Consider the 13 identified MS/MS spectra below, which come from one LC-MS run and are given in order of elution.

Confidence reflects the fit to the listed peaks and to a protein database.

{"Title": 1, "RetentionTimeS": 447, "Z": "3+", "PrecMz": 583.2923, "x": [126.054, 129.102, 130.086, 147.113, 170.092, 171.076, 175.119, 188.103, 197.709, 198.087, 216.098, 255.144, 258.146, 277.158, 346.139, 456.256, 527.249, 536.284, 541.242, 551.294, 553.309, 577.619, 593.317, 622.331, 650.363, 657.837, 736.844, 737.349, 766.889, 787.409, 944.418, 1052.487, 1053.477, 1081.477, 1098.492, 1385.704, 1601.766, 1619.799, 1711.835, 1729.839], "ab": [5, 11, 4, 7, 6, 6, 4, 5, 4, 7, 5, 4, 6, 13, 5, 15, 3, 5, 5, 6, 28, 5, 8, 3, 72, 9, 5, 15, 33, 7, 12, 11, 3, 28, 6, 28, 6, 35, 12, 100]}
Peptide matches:
1. QSFAENQRHPPPSPR (confidence 0.99)
Fragment matches: 175.119: y1; 456.256: y4; 553.309: y5; 277.158: y5^2; 650.363: y6; 593.317: y10^2; 657.837: y11^2; 1385.704: y12; 766.889: y13^2; 1619.799: y14; 216.098: b2; 255.144: y2-NH3; 198.087: b2-H2O; 346.139: b3-NH3; 944.418: b8-NH3; 1081.477: b9-NH3; 541.242: b9-NH3^2; 188.103: a2; 577.619: precursor-NH3^3

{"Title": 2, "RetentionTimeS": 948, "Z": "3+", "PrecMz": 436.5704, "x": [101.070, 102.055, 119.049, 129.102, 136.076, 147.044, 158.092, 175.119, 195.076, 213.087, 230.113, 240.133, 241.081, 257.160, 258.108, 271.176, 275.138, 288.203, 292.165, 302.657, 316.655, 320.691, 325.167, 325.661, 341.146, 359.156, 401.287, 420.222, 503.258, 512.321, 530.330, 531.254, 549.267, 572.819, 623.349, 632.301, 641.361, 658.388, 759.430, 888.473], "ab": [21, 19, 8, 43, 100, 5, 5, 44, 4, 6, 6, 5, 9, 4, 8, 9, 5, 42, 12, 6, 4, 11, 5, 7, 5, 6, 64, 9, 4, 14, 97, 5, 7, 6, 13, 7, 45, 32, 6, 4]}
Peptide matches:
1. YKQETQELLR (confidence 0.99)
Fragment matches: 175.119: y1; 288.203: y2; 401.287: y3; 530.330: y4; 658.388: y5; 759.430: y6; 888.473: y7; 572.819: y9^2; 292.165: b2; 420.222: b3; 549.267: b4; 275.138: b4^2; 325.661: b5^2; 158.092: y1-NH3; 271.176: y2-NH3; 512.321: y4-H2O; 641.361: y5-NH3; 320.691: y5-H2O^2; 531.254: b4-H2O; 632.301: b5-H2O; 316.655: b5-H2O^2; 230.113: int TQ; 257.160: int KQ; 258.108: int QE; 341.146: int QET-H2O; 359.156: int QET; 101.070: imm Q; 102.055: imm E; 136.076: imm Y

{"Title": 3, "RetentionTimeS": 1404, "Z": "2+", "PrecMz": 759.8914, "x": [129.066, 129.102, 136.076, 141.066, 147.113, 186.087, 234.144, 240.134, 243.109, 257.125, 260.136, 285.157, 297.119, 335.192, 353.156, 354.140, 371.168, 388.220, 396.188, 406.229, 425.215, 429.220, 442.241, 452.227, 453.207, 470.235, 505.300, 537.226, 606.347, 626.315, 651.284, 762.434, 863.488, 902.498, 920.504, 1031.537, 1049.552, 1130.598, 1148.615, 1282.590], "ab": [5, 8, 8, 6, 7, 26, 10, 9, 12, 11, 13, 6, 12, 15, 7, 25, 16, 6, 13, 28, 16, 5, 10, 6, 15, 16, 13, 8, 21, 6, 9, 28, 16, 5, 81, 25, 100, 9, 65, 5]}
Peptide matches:
1. GGAGQVEGTGVTVATSK (confidence 0.99)
Fragment matches: 147.113: y1; 234.144: y2; 335.192: y3; 406.229: y4; 505.300: y5; 606.347: y6; 762.434: y8; 863.488: y9; 920.504: y10; 1049.552: y11; 1148.615: y12; 186.087: b3; 243.109: b4; 371.168: b5; 470.235: b6; 129.102: y1-H2O; 388.220: y4-H2O; 902.498: y10-H2O; 1031.537: y11-H2O; 1130.598: y12-H2O; 353.156: b5-H2O; 354.140: b5-NH3; 452.227: b6-H2O; 453.207: b6-NH3; 442.241: a6; 129.066: int GA; 257.125: int AGQ; 285.157: int GQV

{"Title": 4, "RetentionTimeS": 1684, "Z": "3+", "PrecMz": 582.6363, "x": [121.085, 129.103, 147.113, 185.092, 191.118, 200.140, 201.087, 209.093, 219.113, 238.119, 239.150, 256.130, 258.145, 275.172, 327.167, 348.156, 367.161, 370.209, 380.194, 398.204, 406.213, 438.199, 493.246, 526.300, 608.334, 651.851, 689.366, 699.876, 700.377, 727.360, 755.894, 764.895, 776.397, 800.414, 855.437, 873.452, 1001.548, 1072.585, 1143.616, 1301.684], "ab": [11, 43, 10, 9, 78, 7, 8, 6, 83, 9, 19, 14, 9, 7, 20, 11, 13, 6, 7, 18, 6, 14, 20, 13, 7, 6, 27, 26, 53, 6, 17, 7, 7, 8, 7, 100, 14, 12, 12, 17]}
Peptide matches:
1. FAEPSAAAKPSPVSMQK (confidence 0.99)
Fragment matches: 147.113: y1; 275.172: y2; 406.213: y3; 493.246: y4; 689.366: y6; 776.397: y7; 1001.548: y9; 1072.585: y10; 1143.616: y11; 1301.684: y13; 699.876: y14^2; 219.113: b2; 348.156: b3; 873.452: b9; 129.103: y1-H2O; 258.145: y2-NH3; 238.119: y4-H2O^2; 380.194: y7-NH3^2; 855.437: b9-H2O; 727.360: b15-H2O^2; 191.118: a2; 185.092: int PS; 200.140: int AK; 201.087: int AE; 256.130: int PSA; 327.167: int PSAA; 398.204: int PSAAA; 526.300: int PSAAAK

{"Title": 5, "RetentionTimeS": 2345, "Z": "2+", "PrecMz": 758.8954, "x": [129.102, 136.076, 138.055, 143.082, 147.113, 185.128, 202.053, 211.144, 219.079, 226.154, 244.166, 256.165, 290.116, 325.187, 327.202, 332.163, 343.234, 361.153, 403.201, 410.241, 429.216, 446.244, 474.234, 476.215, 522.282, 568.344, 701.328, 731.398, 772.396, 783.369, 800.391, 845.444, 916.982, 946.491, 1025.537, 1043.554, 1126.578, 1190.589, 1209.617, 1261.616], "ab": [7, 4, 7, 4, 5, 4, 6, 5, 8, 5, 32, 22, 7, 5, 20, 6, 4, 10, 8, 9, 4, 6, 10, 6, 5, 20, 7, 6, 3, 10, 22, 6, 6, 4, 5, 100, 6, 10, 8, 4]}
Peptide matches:
1. AALAM[Oxidation]PTNYPGAVPK (confidence 0.99)
Fragment matches: 147.113: y1; 244.166: y2; 343.234: y3; 568.344: y6; 731.398: y7; 845.444: y8; 946.491: y9; 1043.554: y10; 522.282: y10^2; 1190.589: y11; 1261.616: y12; 143.082: b2; 256.165: b3; 327.202: b4; 474.234: b5; 129.102: y1-H2O; 226.154: y2-H2O; 1025.537: y10-H2O; 410.241: b5-CH4SO; 446.244: a5; 185.128: int AL; 219.079: int AM[Oxidation]; 325.187: int PGAV; 332.163: int LAM[Oxidation]; 403.201: int ALAM[Oxidation]; 429.216: int LAM[Oxidation]P; 476.215: int PTNY; 136.076: imm Y

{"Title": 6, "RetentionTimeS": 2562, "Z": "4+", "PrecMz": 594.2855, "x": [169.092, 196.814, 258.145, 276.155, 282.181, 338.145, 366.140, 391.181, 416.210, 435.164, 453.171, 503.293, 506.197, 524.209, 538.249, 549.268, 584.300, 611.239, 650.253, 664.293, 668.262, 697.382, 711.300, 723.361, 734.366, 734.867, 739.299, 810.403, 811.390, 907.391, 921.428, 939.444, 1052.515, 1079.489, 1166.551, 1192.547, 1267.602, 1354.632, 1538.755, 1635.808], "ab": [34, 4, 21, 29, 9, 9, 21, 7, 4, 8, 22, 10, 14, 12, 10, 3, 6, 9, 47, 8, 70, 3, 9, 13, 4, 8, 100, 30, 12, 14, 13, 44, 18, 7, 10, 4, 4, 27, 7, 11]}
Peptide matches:
1. [Acetyl]-ADHSASGAPALSTNIESGKFDEK (confidence 0.99)
Fragment matches: 276.155: y2; 391.181: y3; 538.249: y4; 723.361: y6; 810.403: y7; 939.444: y8; 1052.515: y9; 1166.551: y10; 1267.602: y11; 1354.632: y12; 734.366: y13^2; 1538.755: y14; 1635.808: y15; 366.140: b3; 453.171: b4; 524.209: b5; 611.239: b6; 668.262: b7; 739.299: b8; 907.391: b10; 258.145: y2-H2O; 921.428: y8-H2O; 435.164: b4-H2O; 506.197: b5-H2O; 650.253: b7-H2O; 338.145: a3; 711.300: a8; 282.181: int PAL; 416.210: int LSTN; 584.300: int PALSTN

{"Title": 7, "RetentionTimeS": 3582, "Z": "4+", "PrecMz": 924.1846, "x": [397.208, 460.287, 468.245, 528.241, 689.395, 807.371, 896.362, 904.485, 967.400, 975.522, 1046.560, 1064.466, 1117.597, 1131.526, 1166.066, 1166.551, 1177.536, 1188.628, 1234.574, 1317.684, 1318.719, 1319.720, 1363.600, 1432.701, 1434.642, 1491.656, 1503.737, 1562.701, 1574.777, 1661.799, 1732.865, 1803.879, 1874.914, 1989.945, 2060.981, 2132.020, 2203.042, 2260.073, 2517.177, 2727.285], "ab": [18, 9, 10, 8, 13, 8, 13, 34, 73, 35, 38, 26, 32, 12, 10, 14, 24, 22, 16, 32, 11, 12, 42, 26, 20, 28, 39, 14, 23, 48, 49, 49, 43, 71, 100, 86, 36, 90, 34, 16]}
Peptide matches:
1. C[Carbamidomethyl]PYKDTMAPIGEAGAAADAAASAADEAAAASQGTAGAGKK (confidence 0.99)
Fragment matches: 460.287: y5; 689.395: y8; 904.485: y10; 975.522: y11; 1046.560: y12; 1117.597: y13; 1188.628: y14; 1317.684: y15; 1432.701: y16; 1503.737: y17; 1574.777: y18; 1661.799: y19; 1803.879: y21; 1874.914: y22; 1989.945: y23; 2060.981: y24; 2132.020: y25; 2203.042: y26; 2260.073: y27; 1166.066: y28^2; 2517.177: y30; 896.362: b7; 967.400: b8; 1177.536: b10; 1363.600: b12; 1434.642: b13; 1491.656: b14; 1562.701: b15; 397.208: int PIGE; 468.245: int PIGEA

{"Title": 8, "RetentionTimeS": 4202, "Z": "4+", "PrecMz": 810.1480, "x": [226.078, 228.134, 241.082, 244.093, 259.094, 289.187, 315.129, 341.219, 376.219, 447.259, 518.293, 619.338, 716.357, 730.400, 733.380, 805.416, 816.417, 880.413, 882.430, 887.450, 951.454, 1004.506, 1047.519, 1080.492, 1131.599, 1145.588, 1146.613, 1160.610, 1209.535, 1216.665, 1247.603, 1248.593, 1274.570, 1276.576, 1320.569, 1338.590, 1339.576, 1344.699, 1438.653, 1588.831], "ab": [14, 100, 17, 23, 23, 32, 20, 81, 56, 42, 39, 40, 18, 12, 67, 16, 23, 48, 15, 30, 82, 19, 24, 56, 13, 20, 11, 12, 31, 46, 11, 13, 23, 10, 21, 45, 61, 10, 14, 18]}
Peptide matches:
1. NLIVTHPGLEAAQNEAAAVEEEAM[Oxidation]NTAASAAK (confidence 0.90)
Fragment matches: 289.187: y3; 376.219: y4; 447.259: y5; 518.293: y6; 619.338: y7; 733.380: y8; 880.413: y9; 951.454: y10; 1080.492: y11; 1209.535: y12; 1338.590: y13; 228.134: b2; 341.219: b3; 1216.665: b12; 716.357: y8-NH3; 816.417: y9-CH4SO; 887.450: y10-CH4SO; 1320.569: y13-H2O; 241.082: int EE-H2O; 244.093: int NE; 259.094: int EE; 315.129: int NEA

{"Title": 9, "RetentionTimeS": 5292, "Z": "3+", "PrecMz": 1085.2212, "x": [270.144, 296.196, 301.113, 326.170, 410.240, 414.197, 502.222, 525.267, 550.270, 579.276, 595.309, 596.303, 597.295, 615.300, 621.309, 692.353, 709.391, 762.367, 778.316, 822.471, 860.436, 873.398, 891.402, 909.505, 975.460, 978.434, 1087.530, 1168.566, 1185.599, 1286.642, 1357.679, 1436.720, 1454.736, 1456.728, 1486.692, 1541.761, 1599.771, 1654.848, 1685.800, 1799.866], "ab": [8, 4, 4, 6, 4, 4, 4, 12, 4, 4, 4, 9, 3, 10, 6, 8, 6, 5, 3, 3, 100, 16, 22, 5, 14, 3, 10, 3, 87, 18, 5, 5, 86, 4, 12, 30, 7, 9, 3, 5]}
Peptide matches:
1. EFKDEEIPVVNDAILSPATPLDPAAANGFGR (confidence 0.99)
Fragment matches: 550.270: y5; 621.309: y6; 692.353: y7; 860.436: y9; 975.460: y10; 1185.599: y12; 1286.642: y13; 1357.679: y14; 1454.736: y15; 1541.761: y16; 1654.848: y17; 778.316: b6; 891.402: b7; 1087.530: b9; 1486.692: b13; 1599.771: b14; 1436.720: y15-H2O; 502.222: b4-H2O; 873.398: b7-H2O; 1168.566: b10-H2O; 270.144: int PAT; 296.196: int PVV; 301.113: int NDA; 326.170: int PLD; 410.240: int PVVN; 414.197: int NDAI; 525.267: int PVVND; 595.309: int PATPLD; 596.303: int PVVNDA

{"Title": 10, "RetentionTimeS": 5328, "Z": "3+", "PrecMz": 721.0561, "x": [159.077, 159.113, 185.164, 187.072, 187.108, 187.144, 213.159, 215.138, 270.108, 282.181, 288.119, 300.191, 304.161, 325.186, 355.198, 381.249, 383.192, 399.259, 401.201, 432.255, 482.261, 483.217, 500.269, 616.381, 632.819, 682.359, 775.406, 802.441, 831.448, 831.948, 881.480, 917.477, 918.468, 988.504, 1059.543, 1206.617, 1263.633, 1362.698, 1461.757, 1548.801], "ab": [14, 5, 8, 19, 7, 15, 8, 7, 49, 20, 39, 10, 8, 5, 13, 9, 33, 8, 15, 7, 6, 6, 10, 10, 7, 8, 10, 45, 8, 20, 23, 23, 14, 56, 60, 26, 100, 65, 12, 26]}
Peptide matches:
1. DATIVLSVVGFAADGEALKER (confidence 0.99)
Fragment matches: 304.161: y2; 432.255: y3; 616.381: y5; 802.441: y7; 917.477: y8; 988.504: y9; 1059.543: y10; 1206.617: y11; 1263.633: y12; 1362.698: y13; 1461.757: y14; 1548.801: y15; 831.448: y16^2; 187.072: b2; 288.119: b3; 401.201: b4; 500.269: b5; 270.108: b3-H2O; 383.192: b4-H2O; 482.261: b5-H2O; 159.077: a2; 159.113: int SV-CO; 185.164: int IV-CO; 187.108: int SV; 187.144: int TI-CO; 213.159: int IV; 215.138: int TI; 282.181: int VLS-H2O; 300.191: int VLS; 399.259: int VLSV

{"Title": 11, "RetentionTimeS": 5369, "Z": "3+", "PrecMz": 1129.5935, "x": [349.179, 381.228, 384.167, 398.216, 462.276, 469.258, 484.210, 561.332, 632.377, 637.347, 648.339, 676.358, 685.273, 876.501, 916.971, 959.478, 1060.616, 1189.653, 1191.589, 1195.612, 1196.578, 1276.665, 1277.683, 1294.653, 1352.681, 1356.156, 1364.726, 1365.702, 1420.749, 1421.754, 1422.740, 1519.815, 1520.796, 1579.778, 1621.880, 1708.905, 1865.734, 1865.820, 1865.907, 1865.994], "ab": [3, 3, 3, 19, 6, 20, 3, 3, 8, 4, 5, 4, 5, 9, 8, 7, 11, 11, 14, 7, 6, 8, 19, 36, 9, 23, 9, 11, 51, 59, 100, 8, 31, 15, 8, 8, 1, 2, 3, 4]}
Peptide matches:
1. LFHAPVKDSEAVGAVGTSTVGSSEAIMLAVLAMK (confidence 0.90)
Fragment matches: 462.276: y4; 561.332: y5; 632.377: y6; 876.501: y8; 1060.616: y10; 1189.653: y11; 1420.749: y14; 1519.815: y15; 1865.994: y19; 398.216: b3; 469.258: b4; 1195.612: b11; 676.358: b13^2; 1422.740: b14; 1352.681: y28-H2O^2; 1276.665: b12-H2O; 1421.754: y14 13C

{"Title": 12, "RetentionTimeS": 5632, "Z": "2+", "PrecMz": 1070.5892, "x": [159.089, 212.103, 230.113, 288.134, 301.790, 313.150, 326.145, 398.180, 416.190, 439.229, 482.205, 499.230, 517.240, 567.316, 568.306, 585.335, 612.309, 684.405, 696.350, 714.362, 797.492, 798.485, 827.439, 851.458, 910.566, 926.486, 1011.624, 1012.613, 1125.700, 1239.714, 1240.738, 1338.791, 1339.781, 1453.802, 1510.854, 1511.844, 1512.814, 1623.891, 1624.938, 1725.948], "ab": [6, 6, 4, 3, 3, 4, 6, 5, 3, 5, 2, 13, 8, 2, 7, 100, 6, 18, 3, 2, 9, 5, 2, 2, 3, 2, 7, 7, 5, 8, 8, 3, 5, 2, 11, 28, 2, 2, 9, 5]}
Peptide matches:
1. WTQTIGDVDITILVPNNLK (confidence 0.99)
Fragment matches: 585.335: y5; 684.405: y6; 797.492: y7; 910.566: y8; 1011.624: y9; 1239.714: y11; 1338.791: y12; 1453.802: y13; 1510.854: y14; 288.134: b2; 416.190: b3; 517.240: b4; 568.306: y5-NH3; 398.180: b3-H2O; 499.230: b4-H2O; 612.309: b5-H2O; 212.103: int PN; 230.113: int TQ; 326.145: int PNN; 439.229: int PNNL; 159.089: imm W

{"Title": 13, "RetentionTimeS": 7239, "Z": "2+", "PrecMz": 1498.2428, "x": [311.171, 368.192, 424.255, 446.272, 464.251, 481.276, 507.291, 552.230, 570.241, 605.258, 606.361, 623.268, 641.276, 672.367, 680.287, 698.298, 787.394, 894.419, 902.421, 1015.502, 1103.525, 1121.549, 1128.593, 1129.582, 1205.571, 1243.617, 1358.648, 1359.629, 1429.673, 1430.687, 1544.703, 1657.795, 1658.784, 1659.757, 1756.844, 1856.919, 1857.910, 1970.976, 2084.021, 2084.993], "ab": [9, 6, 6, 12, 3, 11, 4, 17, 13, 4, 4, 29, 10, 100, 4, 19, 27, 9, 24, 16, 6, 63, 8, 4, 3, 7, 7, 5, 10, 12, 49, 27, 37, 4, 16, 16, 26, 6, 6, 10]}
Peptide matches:
1. QLEDTAGPVNITVIDADDLLDDPEGTLR (confidence 0.99)
Fragment matches: 446.272: y4; 672.367: y6; 787.394: y7; 902.421: y8; 1015.502: y9; 1128.593: y10; 1243.617: y11; 1358.648: y12; 1429.673: y13; 1544.703: y14; 1657.795: y15; 1756.844: y16; 1857.910: y17; 1970.976: y18; 570.241: b5-NH3; 641.276: b6-NH3; 698.298: b7-NH3; 894.419: b9-NH3; 1121.549: b11-NH3; 311.171: int PVN; 368.192: int GPVN; 424.255: int PVNI; 1430.687: y13 13C

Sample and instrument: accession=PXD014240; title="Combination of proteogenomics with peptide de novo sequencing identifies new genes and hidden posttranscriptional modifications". The biological source of the sample is Sordaria macrospora. Sample details: strain: R19027 (wild type); genotype: wild type; genome: PRJNA391581; material: mycelium; time: 7 days; medium: BMM liquid medium; method: trypsin digestion, pH 8. The enzyme used for digestion was trypsin.